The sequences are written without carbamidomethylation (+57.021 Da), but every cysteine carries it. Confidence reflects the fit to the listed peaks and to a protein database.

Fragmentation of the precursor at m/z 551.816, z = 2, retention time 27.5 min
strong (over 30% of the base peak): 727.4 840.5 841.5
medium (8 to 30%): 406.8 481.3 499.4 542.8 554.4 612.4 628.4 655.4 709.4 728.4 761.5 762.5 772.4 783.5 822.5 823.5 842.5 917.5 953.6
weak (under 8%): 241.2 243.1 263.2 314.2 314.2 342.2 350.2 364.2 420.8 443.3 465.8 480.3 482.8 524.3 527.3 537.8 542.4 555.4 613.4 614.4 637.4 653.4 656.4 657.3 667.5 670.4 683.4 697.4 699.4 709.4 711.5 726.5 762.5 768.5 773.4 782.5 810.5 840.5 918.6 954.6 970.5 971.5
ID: GGAGVGKTVLIM - 99%
Intensity explained: 50%
Bond coverage: 8 of 11
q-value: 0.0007
Protein: ATP synthase F(1) complex subunit beta, mitochondrial (ATP5F1B, P06576)
Protein's organism: Homo sapiens
Observed mass: 1101.617 Da
Specificity: one end was not made by the enzyme
Order not shown by the fragments: G1-A3, G6-K7
Identified fragments:
| m/z | ion |
|---|---|
| 243.1 | b4 |
| 263.2 | y2 |
| 314.2 | a5 |
| 342.2 | b5 |
| 499.4 | a7 |
| 527.3 | b7 |
| 542.8 | precursor-18^2 |
| 628.4 | b8 |
| 699.4 | a9 |
| 709.4 | b9-18 |
| 727.4 | b9 |
| 728.4 | b9+i |
| 761.5 | y7 |
| 762.5 | y7+i |
| 822.5 | b10-18 |
| 840.5 | b10 |
| 917.5 | y9 |
| 918.6 | y9+i |
| 953.6 | b11 |
| 954.6 | b11+i |
| 970.5 | y10-18 |

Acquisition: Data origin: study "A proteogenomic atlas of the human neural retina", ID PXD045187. The sample under study is from Homo sapiens. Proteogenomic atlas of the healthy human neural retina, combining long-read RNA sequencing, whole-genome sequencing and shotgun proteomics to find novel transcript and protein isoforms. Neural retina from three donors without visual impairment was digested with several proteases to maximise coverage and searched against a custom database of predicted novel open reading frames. Sample details: material: neural retina; clinical group: healthy (no visual impairment). Proteolytic enzyme: chymotrypsin. Instrument = timsTOF Pro 2. Fragment m/z values are accurate only to about 0.5.